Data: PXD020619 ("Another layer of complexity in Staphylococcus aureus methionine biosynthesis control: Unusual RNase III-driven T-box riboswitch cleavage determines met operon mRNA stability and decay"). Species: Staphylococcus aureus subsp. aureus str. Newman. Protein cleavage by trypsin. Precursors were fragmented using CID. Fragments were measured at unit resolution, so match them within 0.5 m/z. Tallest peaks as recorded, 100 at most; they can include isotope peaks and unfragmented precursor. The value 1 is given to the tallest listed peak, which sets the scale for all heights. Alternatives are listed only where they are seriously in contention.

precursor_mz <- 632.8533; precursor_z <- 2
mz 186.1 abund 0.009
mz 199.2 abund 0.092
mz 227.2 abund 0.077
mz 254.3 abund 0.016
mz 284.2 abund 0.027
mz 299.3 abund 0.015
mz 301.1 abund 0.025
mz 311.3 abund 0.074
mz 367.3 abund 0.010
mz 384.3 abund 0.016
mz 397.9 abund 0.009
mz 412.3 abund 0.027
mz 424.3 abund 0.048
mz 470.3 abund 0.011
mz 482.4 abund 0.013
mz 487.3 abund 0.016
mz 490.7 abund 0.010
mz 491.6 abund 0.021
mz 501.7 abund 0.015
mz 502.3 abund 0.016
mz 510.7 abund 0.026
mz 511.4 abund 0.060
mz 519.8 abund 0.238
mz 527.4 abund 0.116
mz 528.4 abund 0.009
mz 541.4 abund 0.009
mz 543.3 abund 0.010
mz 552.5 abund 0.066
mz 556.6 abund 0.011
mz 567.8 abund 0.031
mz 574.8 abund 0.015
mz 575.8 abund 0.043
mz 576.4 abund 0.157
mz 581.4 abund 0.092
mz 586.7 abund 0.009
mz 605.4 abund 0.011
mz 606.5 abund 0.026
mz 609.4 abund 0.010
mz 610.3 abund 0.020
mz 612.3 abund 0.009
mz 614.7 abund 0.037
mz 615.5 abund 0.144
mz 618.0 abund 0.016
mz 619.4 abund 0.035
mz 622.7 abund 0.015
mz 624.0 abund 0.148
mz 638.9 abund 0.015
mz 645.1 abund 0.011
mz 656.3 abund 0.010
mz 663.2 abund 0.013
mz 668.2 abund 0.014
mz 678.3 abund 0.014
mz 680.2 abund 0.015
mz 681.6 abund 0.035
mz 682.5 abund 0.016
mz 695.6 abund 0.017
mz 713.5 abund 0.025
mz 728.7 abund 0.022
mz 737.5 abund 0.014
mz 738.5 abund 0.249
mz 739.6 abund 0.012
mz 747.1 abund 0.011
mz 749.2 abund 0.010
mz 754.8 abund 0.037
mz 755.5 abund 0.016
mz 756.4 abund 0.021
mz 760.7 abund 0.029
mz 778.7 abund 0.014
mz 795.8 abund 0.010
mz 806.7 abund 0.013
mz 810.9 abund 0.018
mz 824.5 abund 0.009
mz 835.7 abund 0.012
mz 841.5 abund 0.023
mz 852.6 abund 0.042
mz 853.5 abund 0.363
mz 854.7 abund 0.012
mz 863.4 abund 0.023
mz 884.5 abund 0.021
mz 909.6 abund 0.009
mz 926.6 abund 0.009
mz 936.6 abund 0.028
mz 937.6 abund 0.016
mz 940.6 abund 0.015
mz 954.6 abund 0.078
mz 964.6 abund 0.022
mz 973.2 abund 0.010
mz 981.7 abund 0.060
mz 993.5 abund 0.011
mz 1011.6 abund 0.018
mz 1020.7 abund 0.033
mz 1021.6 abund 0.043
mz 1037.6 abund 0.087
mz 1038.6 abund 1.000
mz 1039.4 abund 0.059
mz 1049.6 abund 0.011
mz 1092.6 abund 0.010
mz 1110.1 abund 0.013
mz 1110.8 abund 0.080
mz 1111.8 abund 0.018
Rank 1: LIGQDGEQIGVK[Label:13C(6)15N(2)]
Certainty: secure
Modified residues: a heavy SILAC label on K12
Monoisotopic mass: 1263.6914 Da
Mass error: +0.5 ppm
Backbone bonds with an ion: 10 of 11
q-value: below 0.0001
Species: Staphylococcus aureus
Measured neutral mass: 1263.692 Da
Interpreted peaks: 199.2 = a(2), 227.2 = b(2), 284.2 = b(3), 311.3 = y(3), 412.3 = b(4), 424.3 = y(4), 519.8 = y(10)²⁺, 527.4 = b(5), 528.4 = b(5) M+1, 552.5 = y(5), 576.4 = y(11)²⁺, 624.0 = precursor-H2O²⁺, 681.6 = y(6), 682.5 = y(6) M+1, 713.5 = b(7), 738.5 = y(7), 739.6 = y(7) M+1, 841.5 = b(8), 853.5 = y(8), 854.7 = y(8) M+1, 936.6 = b(9)-H2O, 954.6 = b(9), 964.6 = y(9)-NH3, 981.7 = y(9), 1020.7 = y(10)-H2O, 1021.6 = y(10)-NH3, 1038.6 = y(10), 1039.4 = y(10) M+1, 1110.8 = b(11), 1111.8 = b(11) M+1